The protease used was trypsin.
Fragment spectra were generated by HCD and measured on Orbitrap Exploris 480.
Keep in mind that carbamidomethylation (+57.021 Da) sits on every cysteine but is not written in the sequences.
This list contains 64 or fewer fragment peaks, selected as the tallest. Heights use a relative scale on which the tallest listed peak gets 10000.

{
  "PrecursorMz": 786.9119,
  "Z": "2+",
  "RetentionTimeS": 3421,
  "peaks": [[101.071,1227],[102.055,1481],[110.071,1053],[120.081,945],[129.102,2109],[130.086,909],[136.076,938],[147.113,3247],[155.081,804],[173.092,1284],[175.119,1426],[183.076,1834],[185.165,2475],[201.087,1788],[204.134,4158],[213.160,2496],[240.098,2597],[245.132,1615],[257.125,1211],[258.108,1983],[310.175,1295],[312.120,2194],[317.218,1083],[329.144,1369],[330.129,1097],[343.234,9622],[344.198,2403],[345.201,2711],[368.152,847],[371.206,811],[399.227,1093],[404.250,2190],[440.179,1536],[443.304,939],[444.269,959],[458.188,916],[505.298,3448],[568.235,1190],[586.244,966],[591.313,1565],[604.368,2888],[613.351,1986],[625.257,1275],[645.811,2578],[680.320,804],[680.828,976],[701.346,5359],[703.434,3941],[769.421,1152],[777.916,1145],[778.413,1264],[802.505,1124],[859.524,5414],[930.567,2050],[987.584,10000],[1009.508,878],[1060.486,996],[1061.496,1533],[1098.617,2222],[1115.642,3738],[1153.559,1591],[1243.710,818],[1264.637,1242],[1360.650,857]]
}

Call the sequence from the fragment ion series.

Precursor neutral mass is 1571.809 Da (m/z 786.9119, charge state 2+).

y ladder, read from the C-terminal end, beginning with water plus a proton (19.018):
y1 147.113: +128.095 = K
y2 204.134: +57.021 = G
y3 317.218: +113.084 = L/I
y4 404.250: +87.032 = S
y5 505.298: +101.048 = T
y6 604.368: +99.070 = V
y7 703.434: +99.066 = V
y8 802.505: +99.071 = V
y9 859.524: +57.019 = G
y10 930.567: +71.043 = A
y11 987.584: +57.017 = G
y12 1115.642: +128.058 = Q
y13 1243.710: +128.068 = Q
Spacing between the final y ion and MH+: 329.11 = an open gap

b series, read from the N-terminus, beginning at a proton (1.007):
b2 201.087: +200.080 = possibly A + E (order not shown)
b3 330.129: +129.042 = E
b4 458.188: +128.059 = Q
b5 586.244: +128.056 = Q

From these steps alone: [200.080]EQQGAGVVVTSLGK. Each L may be isoleucine.

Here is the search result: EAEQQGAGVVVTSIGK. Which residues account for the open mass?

- EA: calculated 200.080, observed 200.080
Whole peptide: calculated 1571.816 Da, measured 1571.809.

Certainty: 0.99
Fragment annotation:
mz,ion
147.11,y1
204.13,y2
317.22,y3
404.25,y4
505.30,y5
604.37,y6
703.43,y7
802.51,y8
859.52,y9
930.57,y10
987.58,y11
1115.64,y12
1243.71,y13
201.09,b2
330.13,b3
458.19,b4
586.24,b5
129.10,y1-H2O
130.09,y1-NH3
1098.62,y12-NH3
613.35,y13-H2O++
183.08,b2-H2O
312.12,b3-H2O
440.18,b4-H2O
568.24,b5-H2O
625.26,b6-H2O
102.06,a1
173.09,a2
777.92,precursor-H2O++
240.10,int EQ-H2O
257.13,int QQ
258.11,int EQ
329.14,int AEQ
101.07,Q immonium
778.41,precursor-H2O++ isotope